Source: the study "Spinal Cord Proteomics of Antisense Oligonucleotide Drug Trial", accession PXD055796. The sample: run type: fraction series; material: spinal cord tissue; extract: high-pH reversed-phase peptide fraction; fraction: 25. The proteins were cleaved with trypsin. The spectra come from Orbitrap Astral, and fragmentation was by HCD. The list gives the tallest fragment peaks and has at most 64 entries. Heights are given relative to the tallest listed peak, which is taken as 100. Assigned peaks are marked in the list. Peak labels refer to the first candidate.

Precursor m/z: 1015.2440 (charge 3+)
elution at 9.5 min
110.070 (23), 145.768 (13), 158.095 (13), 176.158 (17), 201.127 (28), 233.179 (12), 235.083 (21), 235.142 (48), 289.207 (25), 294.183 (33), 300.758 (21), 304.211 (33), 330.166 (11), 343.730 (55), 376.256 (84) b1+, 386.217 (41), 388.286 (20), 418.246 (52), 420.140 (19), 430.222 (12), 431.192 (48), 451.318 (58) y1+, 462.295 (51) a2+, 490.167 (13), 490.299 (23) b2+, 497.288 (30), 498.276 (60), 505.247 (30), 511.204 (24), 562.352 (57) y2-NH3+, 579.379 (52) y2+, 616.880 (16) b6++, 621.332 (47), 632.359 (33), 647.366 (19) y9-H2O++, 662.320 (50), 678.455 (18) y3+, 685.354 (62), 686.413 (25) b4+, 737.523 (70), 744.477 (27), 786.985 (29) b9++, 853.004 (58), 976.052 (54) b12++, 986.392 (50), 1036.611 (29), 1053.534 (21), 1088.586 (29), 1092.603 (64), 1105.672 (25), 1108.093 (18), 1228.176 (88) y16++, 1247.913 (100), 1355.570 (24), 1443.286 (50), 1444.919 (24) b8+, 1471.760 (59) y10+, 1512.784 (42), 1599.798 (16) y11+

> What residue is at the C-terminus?
K, lysine.

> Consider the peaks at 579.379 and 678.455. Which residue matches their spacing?
The two peaks differ by 99.076; this matches valine (V), residue mass 99.068.

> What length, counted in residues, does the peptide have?
Its length is 19 residues.

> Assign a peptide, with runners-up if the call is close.
[+304.2071]-ANVPNK[+304.2071]VIQC[+57.0215]FAETGQVQK[+304.2071]
How sure: confident, 99%

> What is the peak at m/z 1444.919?
The peak at m/z 1444.919 is the ion b8+, which here means the first 8 residues (ANVPNKVI), charge 1+.